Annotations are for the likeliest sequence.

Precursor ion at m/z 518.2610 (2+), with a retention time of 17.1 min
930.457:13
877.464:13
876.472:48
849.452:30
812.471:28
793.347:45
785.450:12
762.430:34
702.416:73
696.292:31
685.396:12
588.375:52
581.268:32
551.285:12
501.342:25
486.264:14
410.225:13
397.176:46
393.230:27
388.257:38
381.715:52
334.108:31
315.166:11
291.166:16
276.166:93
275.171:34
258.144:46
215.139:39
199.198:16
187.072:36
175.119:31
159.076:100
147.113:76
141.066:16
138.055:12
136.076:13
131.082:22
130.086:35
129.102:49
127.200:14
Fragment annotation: {"y1": 147.113, "y2": 275.171, "y3": 388.257, "y4": 501.342, "y5": 588.375, "y6": 702.416, "y7": 849.452, "b2": 187.072, "b3": 334.108, "y1-18": 129.102, "y1-17": 130.086, "y2-17": 258.144, "y6-17": 685.396, "y7-64": 785.450, "a2": 159.076, "p-64(2+)": 486.264, "internal-NSL": 315.166}
Possible sequences:
* DAM(ox)NSLLQK (prob. 99%)
Chemical formula: C42H74N12O16S
Theoretical neutral mass: 1034.5066 Da
Precursor error: +0.8 ppm
Intensity explained: 50%
Bond coverage: 7 of 8
Protein's organism: Stylophora pistillata
Precursor neutral mass: 1034.507 Da

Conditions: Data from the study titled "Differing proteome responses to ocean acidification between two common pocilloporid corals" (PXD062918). The sample analysed here came from Stylophora pistillata. Enzyme used for proteolysis: trypsin. Fragmentation by HCD.